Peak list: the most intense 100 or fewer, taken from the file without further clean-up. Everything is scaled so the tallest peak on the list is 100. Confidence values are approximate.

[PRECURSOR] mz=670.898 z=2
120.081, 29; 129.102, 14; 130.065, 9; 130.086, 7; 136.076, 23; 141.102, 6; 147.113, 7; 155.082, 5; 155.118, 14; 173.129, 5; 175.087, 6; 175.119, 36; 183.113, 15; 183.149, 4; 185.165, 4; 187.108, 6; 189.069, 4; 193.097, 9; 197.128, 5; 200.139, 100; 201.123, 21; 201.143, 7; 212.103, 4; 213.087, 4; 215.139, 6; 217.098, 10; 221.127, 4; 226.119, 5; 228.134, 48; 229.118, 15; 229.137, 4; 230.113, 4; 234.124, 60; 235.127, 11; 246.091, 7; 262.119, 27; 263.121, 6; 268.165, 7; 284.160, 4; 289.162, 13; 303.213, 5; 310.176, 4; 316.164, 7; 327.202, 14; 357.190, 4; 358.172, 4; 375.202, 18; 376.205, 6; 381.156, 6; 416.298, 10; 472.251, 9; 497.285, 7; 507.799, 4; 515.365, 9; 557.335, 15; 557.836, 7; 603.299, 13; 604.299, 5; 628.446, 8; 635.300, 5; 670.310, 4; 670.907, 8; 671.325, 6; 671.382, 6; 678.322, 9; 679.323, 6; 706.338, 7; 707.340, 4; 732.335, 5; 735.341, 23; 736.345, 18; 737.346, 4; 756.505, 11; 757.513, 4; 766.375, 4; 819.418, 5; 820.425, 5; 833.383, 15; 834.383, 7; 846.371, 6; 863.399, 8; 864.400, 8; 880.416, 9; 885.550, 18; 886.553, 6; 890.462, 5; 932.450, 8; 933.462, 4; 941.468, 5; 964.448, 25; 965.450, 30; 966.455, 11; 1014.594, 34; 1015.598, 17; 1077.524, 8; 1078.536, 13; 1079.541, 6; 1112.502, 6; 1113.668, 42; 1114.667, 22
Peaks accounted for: 175.119 is y(1), 303.213 is y(2), 416.298 is y(3), 515.365 is y(4), 628.446 is y(5), 756.505 is y(6), 885.550 is y(7), 1014.594 is y(8), 507.799 is y(8)^2, 1113.668 is y(9), 557.335 is y(9)^2, 228.134 is b(2), 327.202 is b(3), 310.176 is b(3)-NH3, 200.139 is a(2), 201.143 is a(2) iso1, 229.137 is b(2) iso1, 557.836 is y(9)^2 iso1, 757.513 is y(6) iso1, 886.553 is y(7) iso1, 1015.598 is y(8) iso1, 1114.667 is y(9) iso1
Candidate sequences:
1) NIVEEQLVLKR (very strong)
Modified residues: none
Share of listed intensity explained: 36%
Backbone bonds with an ion: 9 of 10
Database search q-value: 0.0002
Protein: Complex I assembly factor ACAD9, mitochondrial (Acad9, Q8JZN5)
Taxon: Mus musculus
Observed mass: 1339.781 Da
Order not fixed by the main ion series: N1-I2
Likely interfering peptide: NFITQGPYENR, 2+, precursor 669.83. Ions: 262.119 is b(2), 289.162 is y(2), 375.202 is b(3), 678.322 is y(5), 735.341 is y(6), 863.399 is y(7), 964.448 is y(8), 1077.524 is y(9)

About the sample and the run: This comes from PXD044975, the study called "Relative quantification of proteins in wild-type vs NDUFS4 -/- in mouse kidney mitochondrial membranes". Sample source (organism): Mus musculus. Kidney mitochondrial membranes (20 µg) digested with trypsin in 0.5% deoxycholate for 48 h; deoxycholate removed by ethyl acetate extraction; nano C18 reverse-phase LC, 84 min gradient; Q Exactive Plus, HCD top-10 DDA, label-free. Sample details: material: kidney mitochondrial membranes; genotype: wild type; health: healthy; time: age 4-5 weeks. Enzymatic digestion was performed using trypsin. The data were collected using HCD fragmentation.